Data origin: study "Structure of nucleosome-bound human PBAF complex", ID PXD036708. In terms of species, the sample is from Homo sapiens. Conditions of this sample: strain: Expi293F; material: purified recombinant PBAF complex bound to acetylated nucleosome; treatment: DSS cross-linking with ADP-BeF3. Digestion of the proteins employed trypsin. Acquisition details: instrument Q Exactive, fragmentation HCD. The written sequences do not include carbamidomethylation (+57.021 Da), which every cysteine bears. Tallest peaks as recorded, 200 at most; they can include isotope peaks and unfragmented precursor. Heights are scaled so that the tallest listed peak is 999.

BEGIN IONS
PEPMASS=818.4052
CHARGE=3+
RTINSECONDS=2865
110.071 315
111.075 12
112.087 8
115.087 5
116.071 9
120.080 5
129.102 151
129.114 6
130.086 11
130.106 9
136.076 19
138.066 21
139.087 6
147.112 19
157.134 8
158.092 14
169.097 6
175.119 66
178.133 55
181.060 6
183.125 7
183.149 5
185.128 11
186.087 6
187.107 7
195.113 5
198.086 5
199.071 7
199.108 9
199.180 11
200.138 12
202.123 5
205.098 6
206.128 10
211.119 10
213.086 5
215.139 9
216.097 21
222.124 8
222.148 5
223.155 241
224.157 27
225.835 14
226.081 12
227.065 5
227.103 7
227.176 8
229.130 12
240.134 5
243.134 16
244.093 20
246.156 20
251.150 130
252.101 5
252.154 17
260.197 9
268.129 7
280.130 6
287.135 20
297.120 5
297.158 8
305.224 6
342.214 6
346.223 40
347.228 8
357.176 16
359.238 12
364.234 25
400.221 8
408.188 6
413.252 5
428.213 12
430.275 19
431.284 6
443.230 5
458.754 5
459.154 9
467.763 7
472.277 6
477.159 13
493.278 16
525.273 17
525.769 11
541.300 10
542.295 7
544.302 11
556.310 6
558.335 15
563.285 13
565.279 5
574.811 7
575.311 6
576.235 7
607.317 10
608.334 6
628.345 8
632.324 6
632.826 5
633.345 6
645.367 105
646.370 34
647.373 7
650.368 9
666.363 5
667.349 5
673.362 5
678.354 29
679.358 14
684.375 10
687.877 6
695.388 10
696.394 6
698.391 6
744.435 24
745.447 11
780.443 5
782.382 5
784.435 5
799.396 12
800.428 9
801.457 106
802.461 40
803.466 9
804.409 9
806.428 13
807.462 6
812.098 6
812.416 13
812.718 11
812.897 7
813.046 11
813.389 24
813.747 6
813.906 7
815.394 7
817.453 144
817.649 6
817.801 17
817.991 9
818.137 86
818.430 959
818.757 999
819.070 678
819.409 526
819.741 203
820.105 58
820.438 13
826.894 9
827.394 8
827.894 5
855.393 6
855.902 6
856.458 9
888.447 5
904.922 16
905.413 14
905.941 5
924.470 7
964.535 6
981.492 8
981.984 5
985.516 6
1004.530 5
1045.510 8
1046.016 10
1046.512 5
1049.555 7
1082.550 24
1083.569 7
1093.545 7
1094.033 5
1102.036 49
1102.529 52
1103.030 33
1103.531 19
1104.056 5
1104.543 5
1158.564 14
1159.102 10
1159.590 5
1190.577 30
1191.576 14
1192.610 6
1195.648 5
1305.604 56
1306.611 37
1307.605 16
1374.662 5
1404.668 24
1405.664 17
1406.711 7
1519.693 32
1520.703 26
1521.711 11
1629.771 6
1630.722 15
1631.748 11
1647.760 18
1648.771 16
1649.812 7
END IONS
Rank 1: HIIENAKQDVDD[-18.0106]EYGVSQALAR - likely, 70% or HIIENAKQDVDDE[-18.0106]YGVSQALAR - unlikely, 10% or HIIENAKQDVD[-18.0106]DEYGVSQALAR - unlikely, 5%
Source protein: SWI/SNF-related matrix-associated actin-dependent regulator of chromatin subfamily A member 4 (SMARCA4, P51532)
Position in protein: 705-726
Protein's organism: Homo sapiens
Peaks accounted for, taking the likeliest candidate: 175.12 -> y1, 246.16 -> y2, 359.24 -> y3, 430.28 -> y4, 558.34 -> y5, 645.37 -> y6, 744.44 -> y7, 801.46 -> y8, 964.54 -> y9, 1093.55 -> y10, 1190.58 -> y11, 1305.60 -> y12, 1404.67 -> y13, 1519.69 -> y14, 1647.76 -> y15, 1102.04 -> y20++, 1158.56 -> y21++, 251.15 -> b2, 364.23 -> b3, 493.28 -> b4, 607.32 -> b5, 678.35 -> b6, 467.76 -> b8++, 1049.56 -> b9, 525.27 -> b9++, 574.81 -> b10++, 632.32 -> b11++, 826.89 -> b14++, 855.39 -> b15++, 904.92 -> b16++, 158.09 -> y1-NH3, 229.13 -> y2-NH3, 342.21 -> y3-NH3, 413.25 -> y4-NH3, 541.30 -> y5-NH3, 628.35 -> y6-NH3, 784.44 -> y8-NH3, 1629.77 -> y15-H2O, 1630.72 -> y15-NH3, 346.22 -> b3-H2O, 458.75 -> b8-H2O++, 223.16 -> a2, 812.42 -> precursor-H2O+++, 812.72 -> precursor-NH3+++, 157.13 -> AL-CO internal, 169.10 -> VS-H2O internal, 185.13 -> AL internal, 186.09 -> NA internal, 187.11 -> VS internal, 198.09 -> SQ-H2O internal, 199.07 -> D[-18.0106]E-CO internal, 199.18 -> II-CO internal, 200.14 -> AK internal, 215.14 -> IE-CO internal, 216.10 -> SQ internal, 226.08 -> EN-H2O internal, 227.07 -> D[-18.0106]E internal, 227.18 -> II internal, 243.13 -> IE internal, 244.09 -> EN internal, 287.14 -> SQA internal, 357.18 -> IEN internal, 400.22 -> SQAL internal, 428.21 -> IENA internal, 110.07 -> Imm-H, 112.09 -> Imm-R-NH3, 129.11 -> Imm-R, 136.08 -> Imm-Y, 111.08 -> Imm-H isotope, 224.16 -> a2 isotope, 252.15 -> b2 isotope, 347.23 -> b3-H2O isotope, 525.77 -> b9++ isotope, 575.31 -> b10++ isotope, 632.83 -> b11++ isotope, 646.37 -> y6 isotope, 647.37 -> y6 2nd isotope, 679.36 -> b6 isotope, 802.46 -> y8 isotope, 803.47 -> y8 2nd isotope, 813.05 -> precursor-NH3+++ isotope, 827.39 -> b14++ isotope, 827.89 -> b14++ 2nd isotope, 855.90 -> b15++ isotope, 1102.53 -> y20++ isotope, 1103.03 -> y20++ 2nd isotope, 1103.53 -> y20++ 3rd isotope, 1191.58 -> y11 isotope, 1306.61 -> y12 isotope, 1307.61 -> y12 2nd isotope, 1405.66 -> y13 isotope, 1520.70 -> y14 isotope, 1521.71 -> y14 2nd isotope, 1648.77 -> y15 isotope